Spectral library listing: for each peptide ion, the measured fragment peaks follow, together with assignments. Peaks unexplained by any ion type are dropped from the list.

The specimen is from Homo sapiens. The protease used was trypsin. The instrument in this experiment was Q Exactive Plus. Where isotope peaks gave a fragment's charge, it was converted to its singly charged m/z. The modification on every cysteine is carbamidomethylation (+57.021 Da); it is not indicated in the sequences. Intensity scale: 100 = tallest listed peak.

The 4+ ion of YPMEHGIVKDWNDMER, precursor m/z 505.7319
- [110.072]=2 imm H
- [136.076]=50 imm Y
- [159.092]=3 imm W
- [175.119]=3 y1
- [201.105]=4 int PM-CO
- [229.100]=8 int PM
- [233.128]=2 a2
- [358.141]=2 int PME
- [435.201]=3 y3
- [550.228]=5 y4
- [664.272]=4 y5
- [665.301]=4 int PMEHGI
- [850.349]=4 y6
- [965.375]=6 y7
- [1093.471]=5 y8
- [1192.546]=6 y9
- [1362.644]=9 y11
- [1499.704]=17 y12
- [1610.742]=3 y13-H2O
- [1628.752]=9 y13
- [1759.786]=19 y14
- [1838.834]=4 y15-H2O
- [1856.838]=100 y15
Confidence in the match: 0.99